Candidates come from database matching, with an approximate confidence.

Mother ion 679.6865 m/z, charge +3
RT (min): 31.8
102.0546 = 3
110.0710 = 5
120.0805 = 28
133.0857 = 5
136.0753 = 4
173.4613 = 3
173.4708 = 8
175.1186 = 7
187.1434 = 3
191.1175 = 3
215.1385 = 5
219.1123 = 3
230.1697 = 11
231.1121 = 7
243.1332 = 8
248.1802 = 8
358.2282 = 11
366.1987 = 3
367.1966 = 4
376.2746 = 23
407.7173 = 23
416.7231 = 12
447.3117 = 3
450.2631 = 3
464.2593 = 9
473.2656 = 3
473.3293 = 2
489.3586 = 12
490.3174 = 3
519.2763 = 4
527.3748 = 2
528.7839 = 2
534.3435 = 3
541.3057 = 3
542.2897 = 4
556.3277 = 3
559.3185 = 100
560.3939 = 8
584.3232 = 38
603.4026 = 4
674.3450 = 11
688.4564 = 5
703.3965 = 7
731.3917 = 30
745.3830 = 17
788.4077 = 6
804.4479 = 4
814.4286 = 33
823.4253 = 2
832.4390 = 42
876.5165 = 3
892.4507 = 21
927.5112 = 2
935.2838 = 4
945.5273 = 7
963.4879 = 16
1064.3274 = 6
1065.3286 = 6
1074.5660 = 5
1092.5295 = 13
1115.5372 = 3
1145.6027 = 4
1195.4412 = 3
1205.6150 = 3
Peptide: [+229.1629]-GAPEFTLEAFADPSTVR (confidence 99%)
Monoisotopic mass: 2036.0418 Da
Explained peaks:
559.3185	y5
832.4390	b6
584.3232	b4
814.4286	b6-H2O
731.3917	b5
120.0805	imm(F)
892.4507	y8
745.3830	y7
963.4879	y9
1092.5295	y10
674.3450	y6
358.2282	b2
230.1697	whole tag
243.1332	internal-LE
175.1186	y1
945.5273	b7
703.3965	a5
1074.5660	b8
215.1385	internal-TL
542.2897	y5-NH3
1145.6027	b9
804.4479	a6
187.1434	internal-TL-CO
191.1175	internal-AF-CO
556.3277	a4
1205.6150	y11
219.1123	internal-AF
102.0546	imm(E)
541.3057	y5-H2O
927.5112	b7-H2O

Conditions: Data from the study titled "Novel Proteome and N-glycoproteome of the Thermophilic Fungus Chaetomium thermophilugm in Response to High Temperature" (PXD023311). Species: Thermochaetoides thermophila. Conditions of this sample: strain: CGMCC 3.17990; material: mycelium; medium: CCM medium; time: 3 days growth; temperature: 30, 50 and 55 °C mixed in one TMT set; fraction: 16. Digestion was done with trypsin. Note that the data were acquired on Q Exactive Plus with HCD fragmentation.